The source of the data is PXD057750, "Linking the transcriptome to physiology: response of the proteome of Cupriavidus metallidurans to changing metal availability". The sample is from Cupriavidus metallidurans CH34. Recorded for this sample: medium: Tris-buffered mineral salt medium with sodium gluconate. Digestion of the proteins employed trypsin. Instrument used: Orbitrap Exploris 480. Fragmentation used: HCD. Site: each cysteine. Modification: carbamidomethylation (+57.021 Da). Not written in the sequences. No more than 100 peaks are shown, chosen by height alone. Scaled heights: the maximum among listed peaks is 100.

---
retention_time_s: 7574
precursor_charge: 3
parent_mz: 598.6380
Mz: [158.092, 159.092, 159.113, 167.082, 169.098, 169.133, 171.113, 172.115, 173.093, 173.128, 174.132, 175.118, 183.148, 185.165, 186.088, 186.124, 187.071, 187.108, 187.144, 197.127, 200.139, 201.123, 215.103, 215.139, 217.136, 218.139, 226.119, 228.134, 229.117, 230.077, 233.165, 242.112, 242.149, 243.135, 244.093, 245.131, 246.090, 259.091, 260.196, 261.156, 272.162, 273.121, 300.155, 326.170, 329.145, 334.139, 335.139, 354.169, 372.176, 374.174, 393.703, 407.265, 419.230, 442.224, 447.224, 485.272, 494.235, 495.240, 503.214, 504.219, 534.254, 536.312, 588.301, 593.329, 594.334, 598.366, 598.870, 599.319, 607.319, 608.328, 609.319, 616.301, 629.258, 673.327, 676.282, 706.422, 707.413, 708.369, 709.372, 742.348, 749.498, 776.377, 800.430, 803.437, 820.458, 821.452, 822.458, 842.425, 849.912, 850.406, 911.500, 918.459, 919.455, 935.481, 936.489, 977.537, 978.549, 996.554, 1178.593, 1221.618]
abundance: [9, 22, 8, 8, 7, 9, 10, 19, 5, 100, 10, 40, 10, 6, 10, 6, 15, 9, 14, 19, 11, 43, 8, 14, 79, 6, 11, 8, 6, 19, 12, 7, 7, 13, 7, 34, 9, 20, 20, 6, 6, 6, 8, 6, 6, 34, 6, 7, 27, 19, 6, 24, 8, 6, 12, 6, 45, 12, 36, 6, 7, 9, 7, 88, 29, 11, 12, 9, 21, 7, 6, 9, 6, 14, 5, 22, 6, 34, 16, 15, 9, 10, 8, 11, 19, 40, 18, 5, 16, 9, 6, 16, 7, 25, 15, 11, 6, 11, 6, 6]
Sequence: MLEEIGSVDNIGEFIK
Match probability: 99%
Modified residues: none
Molecular formula: C79H128N18O27S
Precursor mass error: +0.3 ppm
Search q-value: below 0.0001
Source protein: Citrate synthase (gltA, Q1LKG8)
Protein positions: 279-294
Measured neutral mass: 1792.892 Da
Residues the ladder does not order: M1-L2, S7-V8, I15-K16
Matched peaks: y2 (260.196), y3 (407.265), y4 (536.312), y5 (593.329), y6 (706.422), y7 (820.458), y8 (935.481), y11 (1178.593), b2 (245.131), b3 (374.174), b4 (503.214), b5 (616.301), b6 (673.327), y7-NH3 (803.437), y8-NH3 (918.459), b7-H2O (742.348), a2 (217.136), a5 (588.301), int(EIG) (300.155), int(VDN) (329.145), int(GEF) (334.139), int(LEE) (372.176), int(IGEF) (447.224), a2 M+1 (218.139), b4 M+1 (504.219), y5 M+1 (594.334), y8-NH3 M+1 (919.455), y8 M+1 (936.489)
Further peaks fit a co-eluting peptide: SIATSIDQGVLTIGFDR/3 at m/z 598.32, with y1 (175.118), b2 (201.123), b3 (272.162), y4 (494.235), y5 (607.319), y6 (708.369), y7 (821.452), y9 (977.537)